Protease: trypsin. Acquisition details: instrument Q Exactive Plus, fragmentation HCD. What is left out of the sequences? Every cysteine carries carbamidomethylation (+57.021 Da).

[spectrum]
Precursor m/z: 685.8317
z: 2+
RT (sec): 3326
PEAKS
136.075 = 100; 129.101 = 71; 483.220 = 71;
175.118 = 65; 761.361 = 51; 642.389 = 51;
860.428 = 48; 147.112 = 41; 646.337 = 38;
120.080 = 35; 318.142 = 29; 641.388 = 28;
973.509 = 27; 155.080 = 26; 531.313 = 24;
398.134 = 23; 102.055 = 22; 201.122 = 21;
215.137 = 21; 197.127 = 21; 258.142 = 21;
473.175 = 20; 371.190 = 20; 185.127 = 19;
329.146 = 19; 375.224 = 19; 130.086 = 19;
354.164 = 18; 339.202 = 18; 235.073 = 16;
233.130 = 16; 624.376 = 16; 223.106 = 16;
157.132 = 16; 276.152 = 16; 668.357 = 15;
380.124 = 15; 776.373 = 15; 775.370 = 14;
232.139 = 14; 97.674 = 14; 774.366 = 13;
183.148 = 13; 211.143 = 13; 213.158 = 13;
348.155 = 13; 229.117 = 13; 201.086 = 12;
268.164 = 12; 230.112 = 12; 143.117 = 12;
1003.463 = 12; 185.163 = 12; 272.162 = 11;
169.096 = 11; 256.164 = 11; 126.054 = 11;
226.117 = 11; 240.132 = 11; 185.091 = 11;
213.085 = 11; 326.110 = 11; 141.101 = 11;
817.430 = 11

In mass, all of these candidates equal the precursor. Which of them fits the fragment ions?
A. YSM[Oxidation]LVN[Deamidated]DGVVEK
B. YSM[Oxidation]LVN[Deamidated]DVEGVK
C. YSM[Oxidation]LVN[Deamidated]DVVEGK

A: YSM[Oxidation]LVN[Deamidated]DGVVEK. For the b and y ions, the match counts are 9 for A, 7 for B and 7 for C.

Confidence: 99%
Matched peaks: y1 = 147.11, y2 = 276.15, y3 = 375.22, y5 = 531.31, y6 = 646.34, y7 = 761.36, y8 = 860.43, y9 = 973.51, b3 = 398.13, y1-H2O = 129.10, y1-NH3 = 130.09, y2-H2O = 258.14, b3-H2O = 380.12, a2 = 223.11, internal GVV = 256.16, internal SM[Oxidation]L = 348.16, internal DGVV = 371.19, imm(E) = 102.06, imm(Y) = 136.08